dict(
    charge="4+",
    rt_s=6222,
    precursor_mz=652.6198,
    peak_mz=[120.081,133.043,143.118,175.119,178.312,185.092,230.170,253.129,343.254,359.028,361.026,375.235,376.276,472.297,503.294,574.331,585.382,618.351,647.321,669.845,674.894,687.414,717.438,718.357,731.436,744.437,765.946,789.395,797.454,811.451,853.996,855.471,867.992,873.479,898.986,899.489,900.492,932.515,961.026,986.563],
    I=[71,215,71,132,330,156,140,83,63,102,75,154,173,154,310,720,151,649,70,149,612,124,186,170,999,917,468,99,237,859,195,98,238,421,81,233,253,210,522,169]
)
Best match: [TMT6plex]-IEIPANRPDLLC[Carbamidomethyl]LEGLAQSLR
Reliability: 0.99
Also possible: n/a
Mods: a TMT 6/10/11-plex tag on the N-terminus and carbamidomethylation on C12; Elemental formula: C111[13C]4H196N31[15N]O34S; Precursor mass error: +3.2 ppm; Matched intensity: 71%; Backbone bonds with an ion: 14 of 20; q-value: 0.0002; Observed mass: 2606.450 Da; Order taken from the database: P4-D9, S19-L20
Explained peaks:
mz,ion
133.043,immonium C(cam)
175.119,y(1)
230.170,whole tag
343.254,b(1)
375.235,y(3)
472.297,b(2)
503.294,y(4)
574.331,y(5)
585.382,b(3)
618.351,b(9)++
674.894,b(10)++
687.414,y(6)
731.436,b(11)++
744.437,y(7)
811.451,b(12)++
855.471,y(8)-H2O
867.992,b(13)++
873.479,y(8)
932.515,b(14)++
961.026,b(15)++
986.563,y(9)

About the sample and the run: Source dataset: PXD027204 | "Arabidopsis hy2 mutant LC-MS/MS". Organism: Arabidopsis thaliana. Conditions of this sample: strain: Col-4; material: seedlings; genotype: wild type; medium: half-strength Murashige and Skoog, 1% sucrose, agar; fraction: 5. Protein digestion was performed with trypsin. Fragmentation by HCD; spectra measured on Orbitrap Fusion Lumos.